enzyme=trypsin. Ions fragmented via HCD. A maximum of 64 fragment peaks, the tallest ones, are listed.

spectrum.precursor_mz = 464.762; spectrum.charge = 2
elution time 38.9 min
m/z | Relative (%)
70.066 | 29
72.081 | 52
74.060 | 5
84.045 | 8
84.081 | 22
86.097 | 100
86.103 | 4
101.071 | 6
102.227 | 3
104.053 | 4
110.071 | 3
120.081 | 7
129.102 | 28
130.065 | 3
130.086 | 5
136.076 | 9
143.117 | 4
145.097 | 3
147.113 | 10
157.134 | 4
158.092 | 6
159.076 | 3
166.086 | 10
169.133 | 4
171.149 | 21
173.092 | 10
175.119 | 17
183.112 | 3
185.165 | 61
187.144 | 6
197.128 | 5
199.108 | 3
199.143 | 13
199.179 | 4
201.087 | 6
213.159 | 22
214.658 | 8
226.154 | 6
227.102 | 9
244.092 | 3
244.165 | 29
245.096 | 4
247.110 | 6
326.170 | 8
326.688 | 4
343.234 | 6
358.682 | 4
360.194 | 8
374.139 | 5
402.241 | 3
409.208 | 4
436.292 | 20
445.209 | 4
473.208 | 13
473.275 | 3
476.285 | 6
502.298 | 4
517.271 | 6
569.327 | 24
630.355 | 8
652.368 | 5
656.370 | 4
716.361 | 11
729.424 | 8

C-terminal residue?
Lysine, K.

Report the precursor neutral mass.
927.509 Da, obtained as 2 × (m/z − 1.00728).

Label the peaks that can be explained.
ion	m/z
y1	147.113
y2	244.165
y3	343.234
y5	569.327
y6	716.361
y6²⁺	358.682
b2	213.159
b3	360.194
y1-H2O	129.102
y1-NH3	130.086
y2-H2O	226.154
y6-CH4SO	652.368
y6-CH4SO²⁺	326.688
a2	185.165
internal VP-CO	169.133
internal VP	197.128
internal PE-CO	199.108
internal PE	227.102
internal M[Oxidation]P	245.096
internal VM[Oxidation]	247.110
internal PEV	326.170
internal M[Oxidation]PE	374.139
internal VM[Oxidation]PE	473.208
imm. P	70.066
imm. V	72.081
imm. E-H2O	84.045
imm. K-NH3	84.081
imm. L/I	86.097
imm. M	104.053

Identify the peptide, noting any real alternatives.
LVM[Oxidation]PEVPK
Conf.: high, 95%
Could also be: none close

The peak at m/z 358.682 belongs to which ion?
m/z 358.682 is identified as y6²⁺, representing the last 6 residues (MPEVPK), charge 2+.